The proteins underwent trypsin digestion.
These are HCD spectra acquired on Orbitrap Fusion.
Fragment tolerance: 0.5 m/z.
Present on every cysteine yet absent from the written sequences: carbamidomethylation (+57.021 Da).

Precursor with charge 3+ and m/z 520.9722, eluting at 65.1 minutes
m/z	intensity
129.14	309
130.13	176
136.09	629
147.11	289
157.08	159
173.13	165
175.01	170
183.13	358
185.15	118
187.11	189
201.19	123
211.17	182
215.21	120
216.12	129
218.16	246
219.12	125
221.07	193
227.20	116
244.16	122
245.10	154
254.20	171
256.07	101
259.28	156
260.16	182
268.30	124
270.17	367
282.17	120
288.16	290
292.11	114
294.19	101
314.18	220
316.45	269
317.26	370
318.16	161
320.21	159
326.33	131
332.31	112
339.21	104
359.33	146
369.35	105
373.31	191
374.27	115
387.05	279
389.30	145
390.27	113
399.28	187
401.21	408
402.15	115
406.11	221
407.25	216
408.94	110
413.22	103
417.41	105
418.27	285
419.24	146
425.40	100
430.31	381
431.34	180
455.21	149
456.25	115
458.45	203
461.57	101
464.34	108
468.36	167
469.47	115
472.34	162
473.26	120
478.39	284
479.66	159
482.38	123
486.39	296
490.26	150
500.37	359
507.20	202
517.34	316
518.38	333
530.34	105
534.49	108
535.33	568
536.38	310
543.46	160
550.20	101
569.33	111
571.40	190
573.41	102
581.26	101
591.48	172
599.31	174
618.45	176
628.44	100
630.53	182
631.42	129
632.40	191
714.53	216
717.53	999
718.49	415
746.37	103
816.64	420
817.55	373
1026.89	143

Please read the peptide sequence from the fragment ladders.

Precursor m/z = 520.9722, charge = 3+, neutral mass = 1559.895 Da.

Beginning at water plus a proton (19.018), read the y ions from the C-terminus:
y1 147.11: +128.09 = K/Q
y2 218.16: +71.05 = A
y3 317.26: +99.10 = V
y4 430.31: +113.05 = L/I
y5 543.46: +113.15 = L/I
y6 630.53: +87.07 = S
y7 717.53: +87.00 = S
y8 816.64: +99.11 = V
What remains between the final y ion and the whole peptide (MH+)? 744.26 = an unread stretch

b ions: N-terminus first, starting mass one proton (1.007):
b2 221.07: +220.06 = a gap, perhaps G + Y
b3 320.21: +99.14 = V
b5 535.33: +215.12 = a gap, perhaps K/Q + S, or N + T
b6 632.40: +97.07 = P

b 632.40 plus y 816.64 differs from the neutral mass plus two protons by 112.87 = L/I

From these steps alone: <gap 220.06>V<gap 215.12>PLVSSLLVA(K/Q). Each L may be isoleucine.

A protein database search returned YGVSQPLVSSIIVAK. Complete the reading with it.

220.06 = YG (calculated 220.085)
215.12 = SQ (calculated 215.091)
Its calculated mass is 1559.892 Da, and the precursor gives 1559.895.

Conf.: very strong, 99%
Peak assignments: 129.14 is y1-H2O, 136.09 is Imm-Y, 147.11 is y1, 201.19 is y2-NH3, 218.16 is y2, 221.07 is b2, 317.26 is y3, 320.21 is b3, 359.33 is y7(2+), 373.31 is b7(2+), 408.94 is y8(2+), 430.31 is y4, 535.33 is b5, 543.46 is y5, 630.53 is y6, 632.40 is b6, 717.53 is y7, 718.49 is y7+i, 816.64 is y8